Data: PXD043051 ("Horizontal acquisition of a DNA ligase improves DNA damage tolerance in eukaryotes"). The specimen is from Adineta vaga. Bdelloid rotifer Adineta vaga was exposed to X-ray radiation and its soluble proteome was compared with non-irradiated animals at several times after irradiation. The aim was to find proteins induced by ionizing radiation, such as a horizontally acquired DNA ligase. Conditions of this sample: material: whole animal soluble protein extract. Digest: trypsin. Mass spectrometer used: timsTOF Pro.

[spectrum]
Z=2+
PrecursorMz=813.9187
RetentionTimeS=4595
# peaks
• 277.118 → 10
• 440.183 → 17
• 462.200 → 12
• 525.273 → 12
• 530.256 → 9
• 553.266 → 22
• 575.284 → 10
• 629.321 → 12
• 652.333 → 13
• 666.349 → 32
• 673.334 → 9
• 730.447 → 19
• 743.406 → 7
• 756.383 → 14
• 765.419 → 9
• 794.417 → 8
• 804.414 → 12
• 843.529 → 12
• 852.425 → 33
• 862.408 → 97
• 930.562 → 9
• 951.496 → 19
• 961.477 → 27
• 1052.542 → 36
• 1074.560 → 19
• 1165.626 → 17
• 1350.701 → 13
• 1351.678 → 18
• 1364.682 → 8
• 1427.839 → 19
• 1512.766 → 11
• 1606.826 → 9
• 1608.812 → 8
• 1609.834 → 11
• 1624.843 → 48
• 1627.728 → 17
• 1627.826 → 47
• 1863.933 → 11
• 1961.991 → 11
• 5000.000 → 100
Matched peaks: 666.349 (y5+), 852.425 (y6+ +W), 951.496 (y7+ +V), 1052.542 (y8+ +T), 1165.626 (y9+ +L), 1350.701 (y11+ +GQ), 277.118 (b2+ +FE), 462.200 (b4+ +GQ), 575.284 (b5+ +L), 961.477 (b8+ +TVW), 1351.678 (b11+ +NYL)
Proposed peptide: FEGQLTVWNYLEK, 99%
Elemental formula: C77H111N17O22
Monoisotopic mass: 1625.8090 Da
Backbone bonds with an ion: 7 of 12
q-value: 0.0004
Stretches of unproven order: F1-E2, G3-Q4, N9-L11, E12-K13